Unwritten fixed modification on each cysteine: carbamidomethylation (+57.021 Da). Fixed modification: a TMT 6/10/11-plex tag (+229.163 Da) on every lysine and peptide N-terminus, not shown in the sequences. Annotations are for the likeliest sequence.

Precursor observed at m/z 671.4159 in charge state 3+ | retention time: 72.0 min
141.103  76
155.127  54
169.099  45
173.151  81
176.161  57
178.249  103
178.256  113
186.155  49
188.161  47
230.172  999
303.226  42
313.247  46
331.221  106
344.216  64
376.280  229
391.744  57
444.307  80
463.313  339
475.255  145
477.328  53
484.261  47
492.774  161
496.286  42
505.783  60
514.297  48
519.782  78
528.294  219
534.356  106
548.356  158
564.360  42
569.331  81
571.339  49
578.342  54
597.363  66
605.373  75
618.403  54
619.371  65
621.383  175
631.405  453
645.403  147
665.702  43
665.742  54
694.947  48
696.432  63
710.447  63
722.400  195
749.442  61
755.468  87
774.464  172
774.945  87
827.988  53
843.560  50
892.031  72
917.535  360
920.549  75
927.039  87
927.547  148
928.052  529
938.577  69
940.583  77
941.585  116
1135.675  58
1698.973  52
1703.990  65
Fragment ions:
* 230.172 = cleaved tag
* 917.535 = y7
* 376.280 = y1
* 621.383 = y4
* 548.356 = b5(2+)
* 597.363 = a3
* 696.432 = b8(2+)
* 749.442 = y5
* 665.742 = parent-NH3(3+)
* 477.328 = y2
* 564.360 = y3
Putative peptide: LH(ox)ELKPAQGSTK (prob. 0.70) / anything else (prob. 0.30)
Neutral mass: 2011.226 Da

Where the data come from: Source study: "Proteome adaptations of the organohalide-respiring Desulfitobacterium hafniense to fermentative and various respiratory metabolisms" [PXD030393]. Source organism: Desulfitobacterium hafniense DCB-2. Recorded for this sample: strain: DCB-2; material: cells; extract: OFF-Gel peptide fraction; fraction: 11. Protease for the digest: trypsin. The peptide ions were fragmented by HCD; the mass spectrometer was Orbitrap Fusion Lumos.